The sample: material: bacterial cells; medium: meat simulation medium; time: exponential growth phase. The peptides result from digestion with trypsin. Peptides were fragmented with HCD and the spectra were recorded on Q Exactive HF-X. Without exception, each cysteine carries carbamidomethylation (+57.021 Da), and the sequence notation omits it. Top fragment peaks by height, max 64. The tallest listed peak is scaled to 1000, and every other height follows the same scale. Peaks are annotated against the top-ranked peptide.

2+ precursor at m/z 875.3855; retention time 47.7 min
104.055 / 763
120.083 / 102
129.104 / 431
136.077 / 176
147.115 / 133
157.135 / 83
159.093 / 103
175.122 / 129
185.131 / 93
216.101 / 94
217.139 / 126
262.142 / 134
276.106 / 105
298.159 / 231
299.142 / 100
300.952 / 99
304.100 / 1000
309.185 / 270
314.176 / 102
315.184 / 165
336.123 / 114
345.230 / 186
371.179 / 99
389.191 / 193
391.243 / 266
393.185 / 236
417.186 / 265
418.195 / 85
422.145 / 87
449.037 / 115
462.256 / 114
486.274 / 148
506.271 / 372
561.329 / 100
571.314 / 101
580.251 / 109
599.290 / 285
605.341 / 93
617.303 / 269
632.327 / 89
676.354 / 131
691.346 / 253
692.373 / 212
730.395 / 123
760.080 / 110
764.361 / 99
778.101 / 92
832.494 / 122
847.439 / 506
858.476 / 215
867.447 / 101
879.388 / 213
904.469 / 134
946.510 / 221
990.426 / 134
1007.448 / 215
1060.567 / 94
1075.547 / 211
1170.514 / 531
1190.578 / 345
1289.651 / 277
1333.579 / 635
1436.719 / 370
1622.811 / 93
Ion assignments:
  147.115 y1 +K
  262.142 y2 +D
  393.185 y3 +M
  506.271 y4 +I
  764.361 y6 +EE
  879.388 y7 +D
  1007.448 y8 +Q
  1170.514 y9 +Y
  1333.579 y10 +Y
  304.100 b3 +GDM
  417.186 b4 +I
  580.251 b5 +Y
  129.104 y1-H2O
  617.303 y5-H2O
  990.426 y8-NH3
  276.106 a3
  389.191 a4
  104.055 immonium M
  136.077 immonium Y
Best hit: GDMIYYQDEEIMDK
Chance of being right: 99%
Formula: C75H112N16O28S2; Precursor mass error: +16.6 ppm; Bonds covered: 10 of 13
Looks chimeric with: KWFVDEVGVSSGDAVR, charge 2, m/z 875.95; its peaks: y1 175.122, b2 315.184, y3 345.230, b3 462.256, b4 561.329, b5 676.354, y7 691.346, y9 847.439, b7 904.469, y10 946.510, b9 1060.567, y11 1075.547, y12 1190.578, y13 1289.651, y14 1436.719, y15 1622.811